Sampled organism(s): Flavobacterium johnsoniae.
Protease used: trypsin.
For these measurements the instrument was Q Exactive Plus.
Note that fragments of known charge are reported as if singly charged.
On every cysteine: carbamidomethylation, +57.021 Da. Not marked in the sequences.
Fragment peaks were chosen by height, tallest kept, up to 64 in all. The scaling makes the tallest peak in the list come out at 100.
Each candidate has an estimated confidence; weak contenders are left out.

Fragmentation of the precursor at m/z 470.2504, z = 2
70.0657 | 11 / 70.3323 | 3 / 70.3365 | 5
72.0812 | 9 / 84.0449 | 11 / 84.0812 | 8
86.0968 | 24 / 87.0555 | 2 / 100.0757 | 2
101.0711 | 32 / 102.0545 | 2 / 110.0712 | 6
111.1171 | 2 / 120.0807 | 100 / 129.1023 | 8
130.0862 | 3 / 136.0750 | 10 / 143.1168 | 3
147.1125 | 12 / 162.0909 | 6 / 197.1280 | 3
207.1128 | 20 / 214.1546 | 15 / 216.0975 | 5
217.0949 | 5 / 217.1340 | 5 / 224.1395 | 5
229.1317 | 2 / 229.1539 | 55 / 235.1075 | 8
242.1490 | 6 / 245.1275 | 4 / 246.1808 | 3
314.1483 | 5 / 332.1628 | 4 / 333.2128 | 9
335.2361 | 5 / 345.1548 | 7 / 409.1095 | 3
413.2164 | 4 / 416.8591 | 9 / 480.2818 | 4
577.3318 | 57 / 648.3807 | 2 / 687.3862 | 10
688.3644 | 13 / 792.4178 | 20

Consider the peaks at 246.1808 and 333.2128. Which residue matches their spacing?
The difference is 87.0320, which corresponds to serine (S), residue mass 87.0320.

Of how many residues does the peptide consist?
Its length is 8 residues.

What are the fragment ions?
147.11 [y1 +K] | 246.18 [y2 +V] | 333.21 [y3 +S] | 480.28 [y4 +F] | 577.33 [y5 +P] | 792.42 [y7 +SQ] | 235.11 [b2 +FS] | 129.10 [y1-H2O] | 130.09 [y1-NH3] | 229.15 [y2-NH3] | 687.39 [y6-H2O] | 688.36 [y6-NH3] | 217.09 [b2-H2O] | 345.15 [b3-H2O] | 207.11 [a2] | 216.10 [int. SQ] | 217.13 [int. PF-CO] | 245.13 [int. PF] | 314.15 [int. PFS-H2O] | 332.16 [int. PFS] | 70.07 [imm(P)] | 72.08 [imm(V)] | 84.04 [imm(Q-NH3)] | 84.08 [imm(K-NH3)] | 101.07 [imm(Q)] | 120.08 [imm(F)]

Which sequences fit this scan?
  FSQPFSVK (prob. 99%)

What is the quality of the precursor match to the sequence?
Calculated m/z: 470.2504; error: +0.1 ppm.

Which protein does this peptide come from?
Thrombospondin type 3 repeat-containing protein (SAMN05444388_109118, A0A1M5S404), residues 54 to 61 (shared; other genes: 1).

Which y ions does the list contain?
y1, y2, y3, y4, y5 and y7.

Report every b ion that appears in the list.
b2.